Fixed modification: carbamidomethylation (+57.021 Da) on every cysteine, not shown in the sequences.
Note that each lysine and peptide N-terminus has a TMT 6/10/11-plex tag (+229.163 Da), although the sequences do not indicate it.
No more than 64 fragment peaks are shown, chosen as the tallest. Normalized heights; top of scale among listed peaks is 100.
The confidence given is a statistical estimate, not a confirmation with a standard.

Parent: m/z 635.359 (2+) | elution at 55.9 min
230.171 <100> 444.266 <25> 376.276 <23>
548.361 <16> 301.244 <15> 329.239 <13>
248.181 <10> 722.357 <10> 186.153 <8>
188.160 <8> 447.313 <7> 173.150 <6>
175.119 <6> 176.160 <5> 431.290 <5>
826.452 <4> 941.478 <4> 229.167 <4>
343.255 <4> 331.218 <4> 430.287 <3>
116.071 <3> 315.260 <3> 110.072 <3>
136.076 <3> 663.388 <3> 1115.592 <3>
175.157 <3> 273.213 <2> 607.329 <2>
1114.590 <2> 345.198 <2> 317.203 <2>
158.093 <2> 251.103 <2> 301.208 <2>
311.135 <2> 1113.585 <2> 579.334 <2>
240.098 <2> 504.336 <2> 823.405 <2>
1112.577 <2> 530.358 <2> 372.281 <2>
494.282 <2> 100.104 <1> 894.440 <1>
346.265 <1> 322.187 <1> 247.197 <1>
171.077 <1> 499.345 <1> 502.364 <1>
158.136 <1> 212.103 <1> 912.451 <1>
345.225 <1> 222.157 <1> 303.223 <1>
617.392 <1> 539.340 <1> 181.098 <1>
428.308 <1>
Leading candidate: VDYDTAK
P(correct): 99%
PTMs: only the fixed ones
Theoretical neutral mass: 1268.7018 Da
Explained intensity: 65%
Cleavages seen: 6 of 6
Observed mass: 1268.703 Da
Residues whose order the peaks leave open: none
Peaks accounted for:
230.171 → intact tag
444.266 → b2
376.276 → y1
548.361 → y3
301.244 → a1
329.239 → b1
722.357 → b4
447.313 → y2
826.452 → y5
941.478 → y6
430.287 → y2-NH3
136.076 → immonium Y
663.388 → y4
607.329 → b3
579.334 → a3
823.405 → b5
894.440 → b6

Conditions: Sample origin: Emiliania huxleyi. The enzyme used for digestion was trypsin. Mass spectrometer Q Exactive HF, fragmentation HCD.